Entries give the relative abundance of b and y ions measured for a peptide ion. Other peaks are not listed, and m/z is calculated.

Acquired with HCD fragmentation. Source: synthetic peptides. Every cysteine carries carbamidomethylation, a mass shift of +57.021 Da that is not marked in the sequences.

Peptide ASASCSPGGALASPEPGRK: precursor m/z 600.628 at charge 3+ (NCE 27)
{159.08, 28} b2+,
{229.15, 3} y4++,
{230.11, 5} b3+,
{317.15, 10} b4+,
{342.20, 12} y6++,
{385.71, 9} y7++,
{421.23, 3} y8++,
{457.29, 14} y4+,
{477.18, 4} b5+,
{477.77, 2} y9++,
{541.80, 2} y11++,
{564.21, 2} b6+,
{570.31, 5} y12++,
{586.33, 2} y5+,
{618.84, 97} y13++,
{662.35, 85} y14++,
{683.38, 28} y6+,
{742.37, 72} y15++,
{770.42, 16} y7+,
{775.30, 2} b9+,
{785.89, 100} y16++,
{821.40, 51} y17++,
{841.45, 12} y8+,
{846.34, 7} b10+,
{864.92, 7} y18++,
{954.54, 3} y9+,
{959.43, 3} b11+,
{1236.67, 3} y13+

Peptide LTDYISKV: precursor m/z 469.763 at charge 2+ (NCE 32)
{118.09, 10} y1+,
{215.14, 45} b2+,
{246.18, 50} y2+,
{305.18, 2} y5++,
{330.17, 19} b3+,
{333.21, 100} y3+,
{446.30, 33} y4+,
{493.23, 16} b4+,
{606.31, 2} b5+,
{609.36, 39} y5+,
{724.39, 76} y6+,
{825.44, 75} y7+

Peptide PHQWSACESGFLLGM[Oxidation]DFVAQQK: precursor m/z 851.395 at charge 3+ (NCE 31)
{147.11, 14} y1+,
{235.12, 25} b2+,
{275.17, 20} y2+,
{363.18, 13} b3+,
{403.23, 20} y3+,
{434.18, 5} b7++,
{474.27, 65} y4+,
{498.70, 5} b8++,
{542.22, 7} b9++,
{549.26, 13} b4+,
{570.73, 32} b10++,
{573.34, 19} y5+,
{633.33, 4} y11++,
{636.29, 6} b5+,
{644.26, 27} b11++,
{700.81, 7} b12++,
{707.33, 14} b6+,
{720.40, 31} y6+,
{835.43, 32} y7+,
{867.36, 7} b7+,
{982.47, 13} y8+,
{996.40, 8} b8+,
{1039.49, 100} y9+,
{1140.45, 50} b10+,
{1152.57, 36} y10+,
{1265.66, 6} y11+,
{1287.52, 51} b11+,
{1400.61, 30} b12+,
{1513.69, 5} b13+

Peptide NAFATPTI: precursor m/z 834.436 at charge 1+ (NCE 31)
{186.09, 30} b2+,
{233.15, 20} y2+,
{330.20, 100} y3+,
{333.16, 88} b3+,
{404.19, 34} b4+,
{431.25, 27} y4+,
{505.24, 24} b5+

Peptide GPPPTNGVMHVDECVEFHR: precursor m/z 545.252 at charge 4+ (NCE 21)
{155.08, 16} b2+,
{252.13, 3} b3+,
{588.29, 1} y4+,
{642.96, 20} y16+++,
{675.31, 100} y17+++

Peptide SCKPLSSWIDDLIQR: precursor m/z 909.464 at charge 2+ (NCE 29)
{175.12, 8} y1+,
{248.07, 38} b2+,
{376.16, 8} b3+,
{529.35, 12} y4+,
{586.30, 8} b5+,
{644.37, 12} y5+,
{673.33, 4} b6+,
{721.89, 8} y12++,
{759.40, 8} y6+,
{785.93, 23} y13++,
{872.48, 8} y7+,
{1058.56, 12} y8+,
{1145.59, 19} y9+,
{1232.63, 23} y10+,
{1345.71, 8} y11+,
{1442.76, 100} y12+

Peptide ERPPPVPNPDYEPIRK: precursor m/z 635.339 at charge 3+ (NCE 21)
{147.11, 3} y1+,
{240.63, 6} b4++,
{286.15, 9} b2+,
{289.16, 9} b5++,
{338.69, 3} b6++,
{387.22, 6} b7++,
{403.23, 6} y6++,
{444.24, 6} b8++,
{509.27, 45} y8++,
{513.35, 15} y4+,
{550.28, 3} b10++,
{614.82, 97} y10++,
{642.39, 6} y5+,
{676.38, 100} b6+,
{696.33, 6} b12++,
{805.46, 9} y6+,
{809.93, 18} y14++,
{879.45, 3} b15++,
{887.47, 27} b8+,
{920.48, 3} y7+,
{1017.54, 24} y8+,
{1131.58, 6} y9+,
{1228.63, 6} y10+

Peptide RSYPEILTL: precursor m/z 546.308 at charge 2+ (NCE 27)
{132.10, 12} y1+,
{233.15, 63} y2+,
{317.15, 2} b5++,
{346.23, 5} y3+,
{373.70, 10} b6++,
{407.20, 3} b3+,
{430.24, 15} b7++,
{480.76, 29} b8++,
{633.30, 28} b5+,
{685.41, 2} y6+,
{746.38, 74} b6+,
{859.47, 100} b7+,
{960.51, 18} b8+

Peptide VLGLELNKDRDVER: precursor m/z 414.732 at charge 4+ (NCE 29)
{175.12, 10} y1+,
{213.16, 5} b2+,
{337.68, 6} y5++,
{382.21, 2} y9+++,
{395.20, 3} y6++,
{403.23, 8} y3+,
{425.22, 5} y10+++,
{459.24, 6} y7++,
{462.92, 12} y11+++,
{481.92, 49} y12+++,
{516.27, 27} y8++,
{518.26, 2} y4+,
{519.62, 19} y13+++,
{572.81, 57} y9++,
{637.33, 100} y10++,
{674.36, 2} y5+,
{693.87, 15} y11++,
{722.38, 52} y12++